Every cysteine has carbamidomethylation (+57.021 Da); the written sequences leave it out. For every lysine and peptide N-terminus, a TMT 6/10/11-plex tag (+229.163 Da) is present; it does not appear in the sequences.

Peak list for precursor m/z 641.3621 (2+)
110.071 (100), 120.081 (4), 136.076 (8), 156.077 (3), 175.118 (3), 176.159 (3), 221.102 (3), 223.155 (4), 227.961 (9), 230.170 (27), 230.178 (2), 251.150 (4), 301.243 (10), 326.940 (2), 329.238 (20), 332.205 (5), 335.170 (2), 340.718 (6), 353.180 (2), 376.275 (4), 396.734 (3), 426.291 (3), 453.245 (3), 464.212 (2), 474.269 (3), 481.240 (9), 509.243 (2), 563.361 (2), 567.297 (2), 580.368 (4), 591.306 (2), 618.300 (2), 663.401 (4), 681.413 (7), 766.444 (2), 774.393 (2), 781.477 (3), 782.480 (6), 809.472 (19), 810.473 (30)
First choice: VPPGTQHIFG, probable
Elemental formula: C57[13C]4H93N14[15N]O15
Error: +1.3 ppm
Neutral mass: 1280.710 Da
Order not shown by the fragments: P3-G4, H7-G10
Labelled peaks:
| m/z | ion |
|---|---|
| 110.071 | immonium H |
| 120.081 | immonium F |
| 223.155 | int(HI-28) |
| 230.170 | cleaved tag |
| 251.150 | int(HI) |
| 301.243 | a1 |
| 329.238 | b1 |
| 353.180 | int(PPGT) |
| 426.291 | b2 |
| 481.240 | int(PPGTQ) |
| 580.368 | b4 |
| 618.300 | int(PPGTQH) |
| 663.401 | b5-18 |
| 681.413 | b5 |
| 781.477 | a6 |
| 809.472 | b6 |

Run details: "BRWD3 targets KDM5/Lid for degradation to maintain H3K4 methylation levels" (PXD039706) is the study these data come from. organism=Drosophila melanogaster. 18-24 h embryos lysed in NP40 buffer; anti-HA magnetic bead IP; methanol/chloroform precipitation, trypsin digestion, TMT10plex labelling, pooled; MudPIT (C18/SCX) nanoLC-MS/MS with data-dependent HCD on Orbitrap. Sample details: material: embryos; time: 18-24 h after egg laying; extract: anti-HA immunoprecipitation; mixed conditions: BRWD3-HA IP and Oregon-R control IP, 3 replicates each. The protease here was trypsin. Instrument = Orbitrap Fusion; fragmentation = HCD.